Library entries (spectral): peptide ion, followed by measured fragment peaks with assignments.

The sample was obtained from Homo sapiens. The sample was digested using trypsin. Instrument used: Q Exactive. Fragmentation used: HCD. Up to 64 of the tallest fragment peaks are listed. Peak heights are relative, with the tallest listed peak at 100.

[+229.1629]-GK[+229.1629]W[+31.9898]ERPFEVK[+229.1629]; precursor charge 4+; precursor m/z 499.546
120.081 (18.48) <imm(F)>
136.076 (15.60)
175.119 (23.68)
217.134 (19.09)
230.170 (67.20) <intact tag>
243.670 (9.93)
269.124 (13.24)
279.189 (28.25)
286.151 (10.19)
308.731 (14.38)
315.182 (100.00)
322.729 (18.72) <b2^2+>
344.250 (13.76)
374.171 (9.75) <int PFE>
376.276 (61.72) <y1>
383.225 (11.51) <b5^3+>
407.242 (13.08)
422.758 (30.59) <b3-H2O^2+>
431.762 (45.51) <b3^2+>
433.298 (17.86)
466.241 (11.48)
466.779 (9.59)
475.344 (50.97) <y2>
480.777 (19.97)
482.286 (10.24)
496.285 (15.16) <b4^2+>
502.807 (12.80) <y6^2+>
504.797 (12.16)
507.613 (19.21) <b8^3+>
516.295 (24.38)
520.328 (19.42)
537.277 (26.80)
546.640 (14.30)
551.824 (24.37)
553.326 (8.06)
565.320 (9.06)
565.821 (42.34) <b5-NH3^2+>
577.318 (15.78)
586.376 (9.25) <y3-H2O>
589.338 (17.78)
604.385 (31.08) <y3>
607.676 (23.37)
608.345 (17.80)
612.329 (29.38)
613.017 (39.70)
613.350 (78.17)
614.019 (93.60)
670.854 (8.49)
673.885 (9.81)
684.348 (17.81)
690.398 (9.85)
706.393 (8.57)
708.403 (8.68)
751.453 (16.13) <y4>
752.403 (9.64) <b8-NH3^2+>
755.383 (18.83)
760.420 (8.27)
760.918 (16.53) <b8^2+>
796.447 (10.33)
834.451 (9.15)
840.458 (9.83)
840.960 (29.44)
848.508 (36.67) <y5>
868.465 (22.45)
P(correct): 0.90

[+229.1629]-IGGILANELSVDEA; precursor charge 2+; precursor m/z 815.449
120.081 (12.44)
136.076 (4.90)
159.113 (16.44) <int SV-CO>
175.119 (7.89)
181.061 (5.87)
186.087 (10.02) <int AN>
187.108 (11.39) <int SV>
199.072 (6.08)
201.087 (18.53) <y2-H2O>
201.124 (6.08) <int LS>
215.103 (9.32) <int VD>
216.098 (6.55) <int NE-CO>
217.082 (20.40) <int DE-CO>
225.124 (6.03)
226.082 (11.55) <int NE-H2O>
227.102 (6.42)
227.114 (4.00)
230.170 (33.23) <intact tag>
244.093 (18.32) <int NE>
245.077 (31.40) <int DE>
248.180 (9.77)
294.145 (6.00)
298.103 (7.53)
299.171 (6.09) <int LAN>
302.135 (13.22) <int SVD>
312.156 (6.35)
315.130 (6.61) <int ANE>
315.260 (6.67) <a1>
316.114 (5.92) <y3-H2O>
329.238 (5.51)
334.124 (4.84) <y3>
342.236 (14.75)
343.254 (17.22) <b1>
376.276 (14.42)
377.754 (8.67)
400.276 (8.08) <b2>
457.297 (28.71) <b3>
499.298 (31.67)
505.319 (6.67)
542.386 (29.25) <a4>
549.324 (7.76)
570.381 (100.00) <b4>
606.797 (5.20)
607.297 (9.22)
647.368 (9.63)
655.471 (6.16) <a5>
655.824 (4.57)
662.409 (5.09)
682.463 (4.72)
683.465 (99.95) <b5>
721.403 (4.33)
753.385 (6.43)
754.399 (8.22)
754.502 (71.19) <b6>
785.926 (6.23)
840.553 (5.15) <a7>
868.546 (50.54) <b7>
906.476 (17.11)
969.592 (16.98) <a8>
997.588 (66.46) <b8>
1082.678 (5.23) <a9>
1110.672 (10.76) <b9>
1179.693 (23.10) <b10-H2O>
1197.704 (9.57) <b10>
P(correct): 0.99

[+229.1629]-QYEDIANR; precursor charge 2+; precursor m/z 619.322
136.076 (5.38) <imm(Y)>
157.072 (3.63)
158.092 (9.91) <y1-NH3>
173.150 (1.71)
175.119 (38.33) <y1>
176.160 (5.66)
186.087 (3.31) <int AN>
188.160 (4.53)
200.103 (3.03)
201.124 (3.79)
212.103 (3.70)
230.170 (39.26) <intact tag>
238.082 (4.25)
245.077 (1.93) <int ED>
247.197 (1.88)
248.180 (3.27)
255.108 (9.03)
272.135 (17.38) <y2-NH3>
289.162 (6.41) <y2>
293.113 (1.83) <int YE>
326.146 (6.96)
330.234 (17.24) <a1>
343.172 (8.67) <y3-NH3>
358.229 (29.27) <b1>
360.199 (7.36) <y3>
376.276 (3.49)
408.140 (10.33) <int YED>
456.256 (5.01) <y4-NH3>
473.283 (73.78) <y4>
493.297 (4.65) <a2>
521.293 (15.60) <b2>
571.283 (3.40) <y5-NH3>
587.350 (7.09)
588.311 (13.54) <y5>
610.319 (1.66) <parent-H2O^2+>
610.811 (6.26) <parent-NH3^2+>
622.341 (4.41) <a3>
636.342 (1.82)
650.335 (11.90) <b3>
650.855 (1.49)
651.347 (1.61)
664.854 (5.60)
667.361 (1.65)
693.377 (4.43)
717.351 (3.54) <y6>
747.348 (1.55) <b4-H2O>
748.334 (2.06) <b4-NH3>
764.360 (3.98)
765.362 (100.00) <b4>
850.448 (3.34) <a5>
863.391 (1.81) <y7-NH3>
878.445 (20.72) <b5>
880.416 (16.87) <y7>
949.483 (11.49) <b6>
990.463 (2.01)
991.447 (3.53)
1008.473 (3.20)
1062.487 (11.20)
1064.512 (2.00)
1065.495 (4.99)
1079.512 (37.45)
1080.512 (37.94)
1082.521 (12.93)
1083.520 (19.95)
P(correct): 0.99

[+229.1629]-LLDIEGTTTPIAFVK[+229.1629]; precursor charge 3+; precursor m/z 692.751
120.081 (5.90) <imm(F)>
139.087 (3.18)
141.066 (3.13)
167.082 (12.47)
169.061 (3.42)
183.149 (44.80) <int PI-CO>
185.092 (26.78)
191.118 (2.74) <int AF-CO>
198.088 (2.41)
211.144 (18.03) <int PI>
219.113 (2.75) <int AF>
224.103 (17.14)
230.170 (36.60) <intact tag>
236.139 (2.37)
242.114 (2.50)
282.181 (17.81) <int PIA>
315.260 (5.80) <a1>
335.135 (2.58)
342.729 (2.52)
343.254 (15.70) <b1>
376.276 (68.75) <y1>
401.255 (4.17)
407.249 (4.92)
429.250 (4.70) <int PIAF>
435.760 (3.20)
456.338 (11.77) <b2>
463.282 (2.46)
475.344 (49.83) <y2>
477.278 (3.12)
486.285 (3.49)
489.360 (2.54)
518.797 (11.68)
527.802 (4.10)
547.307 (3.10)
560.315 (4.23)
569.319 (4.81)
570.363 (2.96)
571.365 (100.00) <b3>
578.327 (5.23)
604.346 (2.56)
621.410 (2.93)
622.413 (53.66) <y3>
656.454 (2.42) <a4>
684.450 (47.88) <b4>
702.400 (3.38)
785.497 (7.38) <a5>
806.534 (12.73) <y5>
813.492 (50.68) <b5>
870.513 (32.20) <b6>
903.586 (39.53) <y6>
927.532 (4.45)
943.565 (5.84) <a7>
953.550 (11.03) <b7-H2O>
971.561 (13.89) <b7>
1010.571 (2.74)
1028.584 (2.63)
1044.616 (2.43) <a8>
1054.599 (11.75) <b8-H2O>
1072.609 (5.58) <b8>
1111.626 (3.09)
1129.630 (3.00)
1137.626 (3.37)
1155.647 (10.48) <b9-H2O>
1173.661 (4.03) <b9>
P(correct): 0.99